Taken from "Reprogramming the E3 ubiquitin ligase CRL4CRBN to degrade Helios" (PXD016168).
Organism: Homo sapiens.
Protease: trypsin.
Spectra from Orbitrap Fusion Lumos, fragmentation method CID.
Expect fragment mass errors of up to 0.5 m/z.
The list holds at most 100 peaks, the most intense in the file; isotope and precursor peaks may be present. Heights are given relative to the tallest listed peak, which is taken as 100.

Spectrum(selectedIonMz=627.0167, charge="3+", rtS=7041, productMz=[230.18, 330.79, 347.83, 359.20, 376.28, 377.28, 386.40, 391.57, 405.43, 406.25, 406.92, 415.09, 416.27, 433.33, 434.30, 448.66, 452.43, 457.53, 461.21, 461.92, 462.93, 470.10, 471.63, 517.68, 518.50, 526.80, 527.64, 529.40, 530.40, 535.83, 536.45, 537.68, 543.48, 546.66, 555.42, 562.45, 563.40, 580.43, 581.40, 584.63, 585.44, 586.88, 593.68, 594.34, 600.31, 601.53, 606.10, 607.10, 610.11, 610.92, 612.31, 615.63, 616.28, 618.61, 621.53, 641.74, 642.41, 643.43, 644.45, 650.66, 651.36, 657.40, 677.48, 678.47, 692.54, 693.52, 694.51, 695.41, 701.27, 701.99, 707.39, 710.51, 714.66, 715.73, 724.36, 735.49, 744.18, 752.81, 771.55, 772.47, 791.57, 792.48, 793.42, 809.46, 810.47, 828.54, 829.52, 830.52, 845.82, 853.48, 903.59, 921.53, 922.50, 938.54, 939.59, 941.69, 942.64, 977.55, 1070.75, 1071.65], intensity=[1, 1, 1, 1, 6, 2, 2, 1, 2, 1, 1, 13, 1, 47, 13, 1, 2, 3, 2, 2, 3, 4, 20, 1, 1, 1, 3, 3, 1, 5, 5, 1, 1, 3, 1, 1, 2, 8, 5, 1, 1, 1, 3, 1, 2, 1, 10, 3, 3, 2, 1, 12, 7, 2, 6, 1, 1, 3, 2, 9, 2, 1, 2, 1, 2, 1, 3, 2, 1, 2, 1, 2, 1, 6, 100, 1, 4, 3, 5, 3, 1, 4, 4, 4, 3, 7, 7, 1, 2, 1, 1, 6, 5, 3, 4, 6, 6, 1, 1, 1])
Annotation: 724.36 -> b11++, 433.33 -> y2+, 471.63 -> b7++, 434.30 -> y2+ isotope, 415.09 -> b6++, 650.66 -> b10++, 580.43 -> y3+, 828.54 -> b6+, 921.53 -> y6-NH3+, 376.28 -> y1+, 941.69 -> b7+, 535.83 -> b8++, 771.55 -> b5+, 792.48 -> y5-NH3+, 809.46 -> y5+, 529.40 -> b3+, 938.54 -> y6+, 772.47 -> b5+ isotope, 694.51 -> y4+, 643.43 -> b4+, 377.28 -> y1+ isotope, 530.40 -> b3+ isotope
Sequence: (+229.16)-VSLNQGIEDNFGK(+229.16) (0.99)
Theoretical neutral mass: 1878.0253 Da
Bonds covered: 10 of 12
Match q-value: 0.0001
Protein: Zinc finger protein 292 (ZNF292, O60281)
Residues: 941-953
Measured neutral mass: 1878.028 Da
Residues whose order the peaks leave open: V1-L3